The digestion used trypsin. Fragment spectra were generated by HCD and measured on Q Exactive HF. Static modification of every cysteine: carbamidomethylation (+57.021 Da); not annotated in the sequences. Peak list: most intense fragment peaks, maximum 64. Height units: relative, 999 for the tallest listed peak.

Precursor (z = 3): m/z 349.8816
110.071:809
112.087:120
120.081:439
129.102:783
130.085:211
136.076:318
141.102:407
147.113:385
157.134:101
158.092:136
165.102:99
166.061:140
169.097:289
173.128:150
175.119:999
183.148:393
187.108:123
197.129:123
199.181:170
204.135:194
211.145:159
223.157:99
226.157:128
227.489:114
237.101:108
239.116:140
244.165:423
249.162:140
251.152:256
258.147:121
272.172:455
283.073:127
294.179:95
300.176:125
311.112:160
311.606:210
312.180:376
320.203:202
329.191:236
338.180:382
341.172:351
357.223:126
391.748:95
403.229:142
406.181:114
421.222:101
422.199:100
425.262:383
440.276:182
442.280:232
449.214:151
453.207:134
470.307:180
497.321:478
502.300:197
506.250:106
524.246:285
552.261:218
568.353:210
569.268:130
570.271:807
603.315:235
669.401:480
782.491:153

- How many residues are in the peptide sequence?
  10 amino acid residues.

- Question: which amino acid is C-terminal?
  R, arginine.

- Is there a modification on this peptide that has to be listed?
  No, there is none to report.

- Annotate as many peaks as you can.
  - 175.119: y1
- 669.401: y6
- 497.321: y4
- 272.172: y2
- 141.102: a2
- 169.097: b2
- 568.353: y5
- 440.276: y8 2+
- 782.491: y7
- 249.162: y4 2+
- 158.092: y1-NH3
- 112.087: imm(R-NH3)
- 391.748: y7 2+

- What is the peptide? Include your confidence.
  1. PAPLTAPKPR - 0.99